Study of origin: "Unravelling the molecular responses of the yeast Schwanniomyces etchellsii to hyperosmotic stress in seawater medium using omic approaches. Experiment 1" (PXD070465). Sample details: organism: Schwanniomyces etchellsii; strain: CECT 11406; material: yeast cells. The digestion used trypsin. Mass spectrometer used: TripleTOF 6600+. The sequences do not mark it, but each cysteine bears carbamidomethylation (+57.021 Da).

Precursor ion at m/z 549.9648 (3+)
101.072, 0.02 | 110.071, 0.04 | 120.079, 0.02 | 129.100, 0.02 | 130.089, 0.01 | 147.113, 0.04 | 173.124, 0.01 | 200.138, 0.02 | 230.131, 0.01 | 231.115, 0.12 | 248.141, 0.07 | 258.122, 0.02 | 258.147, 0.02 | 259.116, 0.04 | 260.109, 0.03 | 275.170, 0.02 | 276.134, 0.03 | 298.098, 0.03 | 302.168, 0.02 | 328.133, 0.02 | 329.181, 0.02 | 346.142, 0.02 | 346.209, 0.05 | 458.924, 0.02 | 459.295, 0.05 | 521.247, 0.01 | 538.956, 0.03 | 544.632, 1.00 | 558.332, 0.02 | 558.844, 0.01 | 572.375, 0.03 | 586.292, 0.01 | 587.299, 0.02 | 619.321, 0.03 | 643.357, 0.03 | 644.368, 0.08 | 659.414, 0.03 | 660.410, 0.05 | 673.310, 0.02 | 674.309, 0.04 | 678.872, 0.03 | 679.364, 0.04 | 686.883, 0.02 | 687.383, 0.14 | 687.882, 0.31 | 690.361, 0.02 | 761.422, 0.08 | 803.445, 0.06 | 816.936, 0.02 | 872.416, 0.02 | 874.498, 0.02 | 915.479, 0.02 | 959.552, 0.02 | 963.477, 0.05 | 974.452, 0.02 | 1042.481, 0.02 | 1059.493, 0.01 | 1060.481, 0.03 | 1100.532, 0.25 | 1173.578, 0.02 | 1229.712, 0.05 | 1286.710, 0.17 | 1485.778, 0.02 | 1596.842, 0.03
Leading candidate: QFSGNRPTTSILAQK [90%]
Calculated monoisotopic mass: 1646.8740 Da; Cleavages seen: 8 of 14; Measured neutral mass: 1646.873 Da
Matched peaks: 101.072 -> a1; 120.079 -> Imm-F; 147.113 -> y1; 248.141 -> a2; 258.122 -> b2-18; 258.147 -> y2-17; 275.170 -> y2; 276.134 -> b2; 329.181 -> y3-17; 346.142 -> b3-17; 346.209 -> y3; 459.295 -> y4; 572.375 -> y5; 586.292 -> b11-18^2+; 643.357 -> y12^2+; 659.414 -> y6; 673.310 -> b6-17; 686.883 -> y13^2+; 1059.493 -> b10-17